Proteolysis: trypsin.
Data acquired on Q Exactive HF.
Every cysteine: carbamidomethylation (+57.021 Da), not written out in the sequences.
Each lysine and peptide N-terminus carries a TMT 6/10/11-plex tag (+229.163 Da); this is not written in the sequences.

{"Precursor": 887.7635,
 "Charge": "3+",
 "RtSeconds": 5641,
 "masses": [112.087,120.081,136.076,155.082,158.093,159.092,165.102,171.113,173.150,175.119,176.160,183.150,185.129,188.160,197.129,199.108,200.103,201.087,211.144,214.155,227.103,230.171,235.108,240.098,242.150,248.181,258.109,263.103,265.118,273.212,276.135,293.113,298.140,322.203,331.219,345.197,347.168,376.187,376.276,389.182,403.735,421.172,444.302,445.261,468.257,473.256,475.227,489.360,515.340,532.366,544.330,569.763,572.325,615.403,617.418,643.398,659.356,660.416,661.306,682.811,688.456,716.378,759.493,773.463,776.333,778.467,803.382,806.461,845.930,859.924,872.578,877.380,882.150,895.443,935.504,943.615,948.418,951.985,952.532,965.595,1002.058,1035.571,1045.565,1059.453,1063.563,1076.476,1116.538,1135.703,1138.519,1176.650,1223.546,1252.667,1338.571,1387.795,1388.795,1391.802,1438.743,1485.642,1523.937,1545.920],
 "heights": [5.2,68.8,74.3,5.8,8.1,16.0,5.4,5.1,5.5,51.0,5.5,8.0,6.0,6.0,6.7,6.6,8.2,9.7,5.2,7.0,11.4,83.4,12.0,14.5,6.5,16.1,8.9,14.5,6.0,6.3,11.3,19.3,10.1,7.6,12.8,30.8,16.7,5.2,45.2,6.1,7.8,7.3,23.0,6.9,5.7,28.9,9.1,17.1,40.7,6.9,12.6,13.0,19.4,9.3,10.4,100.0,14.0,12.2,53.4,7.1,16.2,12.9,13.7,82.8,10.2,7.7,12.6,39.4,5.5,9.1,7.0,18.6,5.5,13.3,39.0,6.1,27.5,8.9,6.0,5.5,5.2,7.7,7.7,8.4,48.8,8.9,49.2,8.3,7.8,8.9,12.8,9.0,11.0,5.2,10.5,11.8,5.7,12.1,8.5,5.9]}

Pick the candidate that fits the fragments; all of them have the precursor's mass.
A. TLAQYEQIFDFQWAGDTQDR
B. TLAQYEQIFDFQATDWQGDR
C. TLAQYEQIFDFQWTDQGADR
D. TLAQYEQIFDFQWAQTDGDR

Candidate B. Matched fragment ions of the b and y series: 15 for A, 20 for B, 15 for C and 16 for D.

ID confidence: 0.99
Peaks accounted for: 112.09 is immonium R-NH3 | 120.08 is immonium F | 136.08 is immonium Y | 158.09 is y1-NH3 | 159.09 is immonium W | 175.12 is y1 | 185.13 is internal LA | 200.10 is internal AQ | 214.16 is internal QI-CO | 230.17 is intact tag | 235.11 is internal FD-CO | 240.10 is internal EQ-H2O | 242.15 is internal QI | 258.11 is internal EQ | 263.10 is internal FD | 265.12 is internal YE-CO | 276.14 is internal FQ | 293.11 is internal YE | 331.22 is b1 | 347.17 is y3 | 376.19 is internal IFD | 421.17 is internal QYE | 444.30 is b2 | 475.23 is y4 | 515.34 is b3 | 615.40 is a4 | 643.40 is b4 | 661.31 is y5 | 776.33 is y6 | 778.47 is a5 | 806.46 is b5 | 877.38 is y7 | 935.50 is b6 | 948.42 is y8 | 1035.57 is a7 | 1059.45 is y9-NH3 | 1063.56 is b7 | 1076.48 is y9 | 1176.65 is b8 | 1223.55 is y10 | 1338.57 is y11 | 1438.74 is b10 | 1485.64 is y12